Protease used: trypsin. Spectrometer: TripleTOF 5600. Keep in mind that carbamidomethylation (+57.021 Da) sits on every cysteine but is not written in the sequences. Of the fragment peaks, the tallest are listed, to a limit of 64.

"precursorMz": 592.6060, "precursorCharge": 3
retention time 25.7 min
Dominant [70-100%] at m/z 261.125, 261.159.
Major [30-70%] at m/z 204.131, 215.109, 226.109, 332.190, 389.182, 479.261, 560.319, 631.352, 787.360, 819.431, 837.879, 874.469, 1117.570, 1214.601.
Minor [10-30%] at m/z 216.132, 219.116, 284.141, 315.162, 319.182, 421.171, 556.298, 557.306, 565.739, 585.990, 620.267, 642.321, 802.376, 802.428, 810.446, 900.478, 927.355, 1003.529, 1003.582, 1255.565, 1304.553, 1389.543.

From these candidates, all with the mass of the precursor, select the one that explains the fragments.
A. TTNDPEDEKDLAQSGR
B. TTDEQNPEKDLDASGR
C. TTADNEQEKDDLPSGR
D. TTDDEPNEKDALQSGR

D, namely TTDDEPNEKDALQSGR. For the b and y ions, the match counts are 5 for A, 2 for B, 2 for C and 8 for D.

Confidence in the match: 99%
Peaks accounted for: 560.319 y(5); 631.352 y(6); 874.469 y(8); 1003.529 y(9); 1117.570 y(10); 1214.601 y(11); 787.360 y(14) 2+; 837.879 y(15) 2+